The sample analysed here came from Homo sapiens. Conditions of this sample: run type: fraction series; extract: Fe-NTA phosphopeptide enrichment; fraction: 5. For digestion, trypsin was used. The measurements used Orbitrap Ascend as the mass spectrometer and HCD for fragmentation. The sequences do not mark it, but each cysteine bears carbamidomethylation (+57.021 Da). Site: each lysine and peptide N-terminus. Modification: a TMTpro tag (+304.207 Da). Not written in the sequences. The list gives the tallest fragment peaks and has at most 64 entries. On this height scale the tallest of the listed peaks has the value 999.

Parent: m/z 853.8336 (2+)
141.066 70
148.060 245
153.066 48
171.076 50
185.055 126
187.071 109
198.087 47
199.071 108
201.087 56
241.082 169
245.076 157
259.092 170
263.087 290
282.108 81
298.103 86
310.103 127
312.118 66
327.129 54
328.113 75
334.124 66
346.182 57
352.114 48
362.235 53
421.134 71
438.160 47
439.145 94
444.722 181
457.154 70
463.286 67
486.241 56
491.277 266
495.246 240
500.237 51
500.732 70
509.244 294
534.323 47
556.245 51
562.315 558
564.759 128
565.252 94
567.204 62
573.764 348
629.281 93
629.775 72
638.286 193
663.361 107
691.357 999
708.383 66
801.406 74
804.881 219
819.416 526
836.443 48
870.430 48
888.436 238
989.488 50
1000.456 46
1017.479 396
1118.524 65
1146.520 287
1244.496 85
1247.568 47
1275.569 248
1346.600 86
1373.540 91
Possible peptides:
#1 GEAEQS(ph)EEEADE - 0.99
Elemental formula: C58[13C]7H101N14[15N]2O35P
Theoretical neutral mass: 1705.6528 Da
Matched intensity: 58%
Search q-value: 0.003
Protein match: Microtubule-associated protein 1B (MAP1B, P46821)
Location: 1011-1022
Protein's organism: Homo sapiens
Specificity: one end was not made by the enzyme
Residues whose order the peaks leave open: S6-E8
Fragment annotation:
141.066 70 = ?
148.060 245 = y1
153.066 48 = ?
171.076 50 = ?
185.055 126 = ?
187.071 109 = internal AD
198.087 47 = ?
199.071 108 = ?
201.087 56 = internal EA
241.082 169 = internal EE-18
245.076 157 = y2-18
259.092 170 = internal EE
263.087 290 = y2
282.108 81 = ?
298.103 86 = ?
310.103 127 = ?
312.118 66 = ?
327.129 54 = ?
328.113 75 = ?
334.124 66 = y3
346.182 57 = ?
352.114 48 = ?
362.235 53 = b1
421.134 71 = ?
438.160 47 = ?
439.145 94 = ?
444.722 181 = ?
457.154 70 = ?
463.286 67 = a2
486.241 56 = ?
491.277 266 = b2
495.246 240 = ?
500.237 51 = ?
500.732 70 = ?
509.244 294 = ?
534.323 47 = a3
556.245 51 = ?
562.315 558 = b3
564.759 128 = ?
565.252 94 = ?
567.204 62 = ?
573.764 348 = ?
629.281 93 = ?
629.775 72 = ?
638.286 193 = ?
663.361 107 = a4
691.357 999 = b4
708.383 66 = ?
801.406 74 = b5-18
804.881 219 = ?
819.416 526 = b5
836.443 48 = ?
870.430 48 = ?
888.436 238 = b6-98
989.488 50 = ?
1000.456 46 = ?
1017.479 396 = b7-98
1118.524 65 = ?
1146.520 287 = b8-98
1244.496 85 = b8
1247.568 47 = ?
1275.569 248 = b9-98
1346.600 86 = b10-98
1373.540 91 = b9